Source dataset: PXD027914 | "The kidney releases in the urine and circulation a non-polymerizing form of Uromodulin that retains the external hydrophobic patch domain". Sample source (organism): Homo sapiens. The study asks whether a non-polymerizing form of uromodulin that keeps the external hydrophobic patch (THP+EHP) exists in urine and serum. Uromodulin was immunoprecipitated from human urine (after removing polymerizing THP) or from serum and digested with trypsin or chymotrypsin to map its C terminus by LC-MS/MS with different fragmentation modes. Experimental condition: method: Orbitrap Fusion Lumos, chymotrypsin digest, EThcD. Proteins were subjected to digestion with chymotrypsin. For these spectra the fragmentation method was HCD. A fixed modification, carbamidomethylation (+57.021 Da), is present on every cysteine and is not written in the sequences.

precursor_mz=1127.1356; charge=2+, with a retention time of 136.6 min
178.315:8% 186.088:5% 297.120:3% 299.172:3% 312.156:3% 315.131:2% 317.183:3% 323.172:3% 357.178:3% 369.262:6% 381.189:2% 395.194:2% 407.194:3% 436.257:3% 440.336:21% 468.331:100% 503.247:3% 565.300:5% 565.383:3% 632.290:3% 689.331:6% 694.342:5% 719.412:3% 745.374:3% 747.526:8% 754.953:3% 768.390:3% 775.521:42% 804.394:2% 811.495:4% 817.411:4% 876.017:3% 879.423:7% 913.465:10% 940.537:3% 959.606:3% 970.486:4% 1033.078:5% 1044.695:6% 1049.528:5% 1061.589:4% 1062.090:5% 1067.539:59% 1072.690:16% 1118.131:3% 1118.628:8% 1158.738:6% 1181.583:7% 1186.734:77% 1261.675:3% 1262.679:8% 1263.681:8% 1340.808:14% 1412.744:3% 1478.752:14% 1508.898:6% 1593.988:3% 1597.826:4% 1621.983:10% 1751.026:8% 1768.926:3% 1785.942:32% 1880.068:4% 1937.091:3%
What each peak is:
186.09: int. GQ
297.12: int. EGQ-H2O
299.17: y3-H2O
315.13: int. EGQ
317.18: y3
323.17: int. PGPA
357.18: y4-NH3
369.26: b3
436.26: int. PGPAL
440.34: a4
468.33: b4
503.25: y5
565.30: int. PGPALE
565.38: b5
632.29: y6
745.37: y7
747.53: a7
754.95: b15++
775.52: b7
811.50: b16++
876.02: b17++
913.47: y9
940.54: b18++
959.61: b9
970.49: y10
1033.08: b20++
1044.70: a10
1049.53: y11-H2O
1061.59: b21++
1062.09: b21++ isotope
1067.54: y11
1072.69: b10
1118.13: prec-H2O++
1118.63: prec-NH3++
1158.74: a11
1181.58: y12
1186.73: b11
1340.81: b13
1478.75: y15
1508.90: b15
1593.99: a16
1621.98: b16
1751.03: b17
1768.93: y18-NH3
1785.94: y18
1880.07: b18
1937.09: b19
Best hit: RVLVPPLPSLNPGPALEEGQGL
Chance of being right: 99%
Mods: none
Theoretical neutral mass: 2252.2529 Da
Precursor error: +1.7 ppm
Backbone bonds with an ion: 16 of 21
Protein: Nectin-4 (NECTIN4, Q96NY8)
Location: 144-165
Measured neutral mass: 2252.257 Da